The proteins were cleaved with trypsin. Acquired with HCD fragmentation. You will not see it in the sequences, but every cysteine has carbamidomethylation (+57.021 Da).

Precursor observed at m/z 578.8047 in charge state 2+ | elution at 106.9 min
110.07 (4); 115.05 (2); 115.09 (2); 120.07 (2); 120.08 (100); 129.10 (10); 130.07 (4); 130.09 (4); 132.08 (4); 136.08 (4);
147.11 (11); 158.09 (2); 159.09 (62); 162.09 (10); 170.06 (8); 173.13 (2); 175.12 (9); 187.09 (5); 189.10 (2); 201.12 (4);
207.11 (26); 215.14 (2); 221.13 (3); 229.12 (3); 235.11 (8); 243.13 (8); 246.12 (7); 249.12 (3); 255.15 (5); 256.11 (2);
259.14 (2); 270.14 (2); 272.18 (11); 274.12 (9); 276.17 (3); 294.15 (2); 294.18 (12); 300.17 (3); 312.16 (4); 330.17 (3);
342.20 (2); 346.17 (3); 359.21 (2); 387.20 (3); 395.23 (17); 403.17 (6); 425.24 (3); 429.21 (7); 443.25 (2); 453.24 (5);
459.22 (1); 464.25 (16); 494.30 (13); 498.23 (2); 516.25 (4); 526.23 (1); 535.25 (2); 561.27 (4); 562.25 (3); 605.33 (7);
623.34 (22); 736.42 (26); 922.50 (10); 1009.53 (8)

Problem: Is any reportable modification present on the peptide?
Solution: Nope.

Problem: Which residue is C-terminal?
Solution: Lysine [K].

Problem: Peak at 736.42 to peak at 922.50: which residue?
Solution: Delta = 186.08; match: tryptophan (W) (residue mass 186.08).

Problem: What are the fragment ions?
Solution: immonium F at 120.08 | immonium W at 159.09 | y6 at 736.42 | a2 at 207.11 | y5 at 623.34 | y3 at 395.23 | y4 at 494.30 | y2 at 294.18 | y1 at 147.11 | internal WI-CO at 272.18 | y7 at 922.50 | y1-H2O at 129.10 | internal SW at 274.12 | b2 at 235.11 | internal IE at 243.13 | y8 at 1009.53 | y5-H2O at 605.33 | internal SW-CO at 246.12 | internal WIE at 429.21 | b3-H2O at 403.17 | y7-NH3++ at 453.24 | internal VT at 201.12 | internal EVT-H2O at 312.16 | y1-NH3 at 130.09 | y2-H2O at 276.17 | internal TF-CO at 221.13 | internal WI at 300.17 | internal EVT at 330.17 | internal SWI at 387.20 | internal TF at 249.12 | internal EV at 229.12 | internal IEV at 342.20 | internal IEVT at 443.25 | internal SW-H2O at 256.11 | internal IE-CO at 215.14 | internal VT-CO at 173.13

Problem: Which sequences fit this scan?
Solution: FSWIEVTFK (very high)

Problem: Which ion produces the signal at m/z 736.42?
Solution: Ion: y6. m/z: 736.42. Corresponds to the last 6 residues (IEVTFK), charge 1+.

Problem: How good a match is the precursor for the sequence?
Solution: Compared with the calculated m/z (578.8055), the error amounts to -1.4 ppm.